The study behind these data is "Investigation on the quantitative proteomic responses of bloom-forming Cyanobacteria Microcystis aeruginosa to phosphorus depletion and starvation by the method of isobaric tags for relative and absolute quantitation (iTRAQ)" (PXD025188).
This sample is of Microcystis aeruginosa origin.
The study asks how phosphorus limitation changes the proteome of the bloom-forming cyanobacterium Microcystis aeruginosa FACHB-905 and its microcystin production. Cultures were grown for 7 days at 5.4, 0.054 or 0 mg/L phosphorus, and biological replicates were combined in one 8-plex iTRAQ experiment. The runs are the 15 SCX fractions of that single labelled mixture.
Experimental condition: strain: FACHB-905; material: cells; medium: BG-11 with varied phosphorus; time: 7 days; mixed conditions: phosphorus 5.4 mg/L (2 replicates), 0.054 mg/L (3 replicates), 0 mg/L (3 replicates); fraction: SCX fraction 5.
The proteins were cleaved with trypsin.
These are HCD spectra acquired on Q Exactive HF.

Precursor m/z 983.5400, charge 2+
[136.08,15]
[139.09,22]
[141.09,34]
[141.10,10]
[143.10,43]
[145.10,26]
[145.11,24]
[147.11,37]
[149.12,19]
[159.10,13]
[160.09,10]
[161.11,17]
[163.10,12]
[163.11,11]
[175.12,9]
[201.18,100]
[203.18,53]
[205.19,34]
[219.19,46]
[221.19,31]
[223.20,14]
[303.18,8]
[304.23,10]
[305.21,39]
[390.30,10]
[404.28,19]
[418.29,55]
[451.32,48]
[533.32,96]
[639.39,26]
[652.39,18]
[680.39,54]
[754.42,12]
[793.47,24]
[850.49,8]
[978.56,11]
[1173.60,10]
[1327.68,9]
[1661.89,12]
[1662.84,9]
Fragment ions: y1 = 451.32; y3 = 639.39; y4 = 754.42; y8 = 1173.60; b1 = 418.29; b2 = 533.32; b3 = 680.39; b4 = 793.47; b5 = 850.49; b6 = 978.56; b9 = 1327.68; a1 = 390.30; a3 = 652.39
Rank 1: [+304.2054]-LDFIGQSFDSTK[+304.2054]
ID confidence: 0.99
Theoretical neutral mass: 1965.0669 Da
Precursor mass error: -0.7 ppm
From protein: Uncharacterized protein (MAE_45800, B0JUF4)
Position in protein: 219-230
Taxon: Microcystis aeruginosa
Measured neutral mass: 1965.065 Da